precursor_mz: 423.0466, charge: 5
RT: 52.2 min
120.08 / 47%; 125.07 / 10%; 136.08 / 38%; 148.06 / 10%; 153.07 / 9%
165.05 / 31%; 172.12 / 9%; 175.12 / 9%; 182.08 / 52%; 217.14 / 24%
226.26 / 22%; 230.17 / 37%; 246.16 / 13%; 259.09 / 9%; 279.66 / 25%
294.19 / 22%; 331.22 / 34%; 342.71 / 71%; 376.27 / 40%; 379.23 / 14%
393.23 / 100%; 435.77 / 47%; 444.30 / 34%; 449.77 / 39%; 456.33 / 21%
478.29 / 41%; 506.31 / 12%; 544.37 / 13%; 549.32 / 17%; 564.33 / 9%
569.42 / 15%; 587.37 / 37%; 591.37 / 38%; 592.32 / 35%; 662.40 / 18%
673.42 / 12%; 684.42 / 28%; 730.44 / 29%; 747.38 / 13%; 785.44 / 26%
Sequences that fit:
* (tmt)-RGDINLLMLGDPGT(-h2o)AK(tmt) (40%)
Observed mass: 2110.197 Da
Peak assignments: 376.27 -> y1, 587.37 -> y4, 294.19 -> y4²⁺, 684.42 -> y5, 342.71 -> y5²⁺, 279.66 -> b3²⁺, 785.44 -> b5, 393.23 -> b5²⁺, 449.77 -> b6²⁺, 506.31 -> b7²⁺, 230.17 -> intact tag

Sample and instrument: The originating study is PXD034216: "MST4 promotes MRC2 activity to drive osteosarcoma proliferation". The sample is from Homo sapiens. Protein digestion was performed with trypsin. Instrument = Orbitrap Fusion; fragmentation = HCD.